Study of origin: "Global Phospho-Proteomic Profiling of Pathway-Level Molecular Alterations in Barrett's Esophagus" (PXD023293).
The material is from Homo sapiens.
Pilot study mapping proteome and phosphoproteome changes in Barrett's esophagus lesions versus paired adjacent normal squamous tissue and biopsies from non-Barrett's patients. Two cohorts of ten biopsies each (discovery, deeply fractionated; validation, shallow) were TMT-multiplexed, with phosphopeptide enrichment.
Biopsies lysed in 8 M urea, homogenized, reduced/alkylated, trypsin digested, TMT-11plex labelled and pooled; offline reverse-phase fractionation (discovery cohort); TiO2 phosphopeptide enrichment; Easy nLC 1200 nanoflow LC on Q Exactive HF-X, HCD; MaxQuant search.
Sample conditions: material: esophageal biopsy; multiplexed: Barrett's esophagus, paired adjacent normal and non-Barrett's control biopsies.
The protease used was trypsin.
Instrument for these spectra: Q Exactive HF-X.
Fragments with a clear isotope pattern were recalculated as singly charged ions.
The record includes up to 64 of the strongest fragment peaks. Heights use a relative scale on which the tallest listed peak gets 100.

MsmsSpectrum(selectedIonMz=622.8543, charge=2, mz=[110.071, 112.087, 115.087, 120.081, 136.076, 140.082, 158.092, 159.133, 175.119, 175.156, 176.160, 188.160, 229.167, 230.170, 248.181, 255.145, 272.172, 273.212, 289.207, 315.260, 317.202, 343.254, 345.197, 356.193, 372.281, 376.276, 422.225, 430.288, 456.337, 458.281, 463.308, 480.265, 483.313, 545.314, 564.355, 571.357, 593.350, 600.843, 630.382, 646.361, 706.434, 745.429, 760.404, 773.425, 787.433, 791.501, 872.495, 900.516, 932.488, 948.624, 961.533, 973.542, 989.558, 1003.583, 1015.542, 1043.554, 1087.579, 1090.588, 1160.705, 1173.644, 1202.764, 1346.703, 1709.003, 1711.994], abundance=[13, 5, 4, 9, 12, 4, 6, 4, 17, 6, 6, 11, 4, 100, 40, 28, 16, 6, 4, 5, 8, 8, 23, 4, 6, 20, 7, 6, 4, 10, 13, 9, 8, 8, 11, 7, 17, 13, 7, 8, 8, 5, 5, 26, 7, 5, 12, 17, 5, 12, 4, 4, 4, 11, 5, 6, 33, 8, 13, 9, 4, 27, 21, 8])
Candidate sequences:
1. [TMT6plex]-DISEVVTPR: 99%
Mods: a TMT 6/10/11-plex tag on the N-terminus
Chemical formula: C51[13C]4H94N13[15N]O18
Calculated mass: 1243.6975 Da
Error: -2.8 ppm
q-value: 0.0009
Organism: Homo sapiens
Measured neutral mass: 1243.694 Da
Residues whose order the peaks leave open: none
Fragment annotation:
Imm-R-NH3 112.087
y1-NH3 158.092
y1 175.119
intact tag 230.170
y2-NH3 255.145
y2 272.172
a1 317.202
b1 345.197
y3-NH3 356.193
a2 430.288
b2 458.281
b3 545.314
y5 571.357
a5 745.429
b5 773.425
y7 787.433
b6 872.495
y8 900.516
b7 973.542